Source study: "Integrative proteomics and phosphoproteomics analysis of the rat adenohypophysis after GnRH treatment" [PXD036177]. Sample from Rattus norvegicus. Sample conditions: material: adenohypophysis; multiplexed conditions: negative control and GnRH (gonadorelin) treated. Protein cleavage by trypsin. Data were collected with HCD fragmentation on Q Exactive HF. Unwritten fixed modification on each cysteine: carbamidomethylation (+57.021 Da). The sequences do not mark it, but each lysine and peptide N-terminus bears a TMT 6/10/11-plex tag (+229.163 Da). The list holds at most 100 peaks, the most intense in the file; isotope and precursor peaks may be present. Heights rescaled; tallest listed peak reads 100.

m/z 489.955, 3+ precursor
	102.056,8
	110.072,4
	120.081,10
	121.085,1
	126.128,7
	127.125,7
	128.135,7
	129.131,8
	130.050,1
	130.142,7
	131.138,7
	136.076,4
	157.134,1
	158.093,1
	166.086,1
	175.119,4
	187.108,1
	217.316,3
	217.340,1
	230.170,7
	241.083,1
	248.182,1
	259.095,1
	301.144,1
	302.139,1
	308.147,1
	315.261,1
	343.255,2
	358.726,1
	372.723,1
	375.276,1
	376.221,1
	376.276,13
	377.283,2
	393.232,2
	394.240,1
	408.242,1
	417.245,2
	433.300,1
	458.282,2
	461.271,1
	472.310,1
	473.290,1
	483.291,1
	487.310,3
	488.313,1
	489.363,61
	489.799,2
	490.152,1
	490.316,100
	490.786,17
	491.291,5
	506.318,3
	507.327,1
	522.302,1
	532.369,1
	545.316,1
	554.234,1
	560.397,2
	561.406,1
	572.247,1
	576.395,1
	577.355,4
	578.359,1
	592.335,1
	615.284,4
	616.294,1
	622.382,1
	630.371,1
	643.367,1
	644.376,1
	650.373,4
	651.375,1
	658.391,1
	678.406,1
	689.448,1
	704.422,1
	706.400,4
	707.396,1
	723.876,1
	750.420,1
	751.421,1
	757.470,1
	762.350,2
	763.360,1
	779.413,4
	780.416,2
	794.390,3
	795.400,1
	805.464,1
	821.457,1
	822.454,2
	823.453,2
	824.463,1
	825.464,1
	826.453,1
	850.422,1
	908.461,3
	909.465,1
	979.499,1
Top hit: LSGYEEALK (0.99)
Mods: only the fixed ones | Chemical formula: C61[13C]8H112N12[15N]2O20 | Matched intensity: 28% | Bonds covered: 7 of 8 | Protein: Cytoskeleton-associated protein 5 (Ckap5, A0A8I6ALB1) | Organism: Rattus norvegicus | Observed mass: 1466.843 Da
Identified fragments: 376.276 y(1) +K, 560.397 y(3) +AL, 689.448 y(4) +E, 343.255 b(1) +L, 487.310 b(3) +SG, 650.373 b(4) +Y, 779.413 b(5) +E, 908.461 b(6) +E, 979.499 b(7) +A, 315.261 a(1), 622.382 a(4), 751.421 a(5), 102.056 E immonium, 136.076 Y immonium, 230.170 tag ion, 126.128 reporter, 127.125 reporter, 128.135 reporter, 129.131 reporter, 130.142 reporter, 131.138 reporter, 377.283 y(1) iso1, 488.313 b(3) iso1, 561.406 y(3) iso1, 651.375 b(4) iso1, 780.416 b(5) iso1, 909.465 b(6) iso1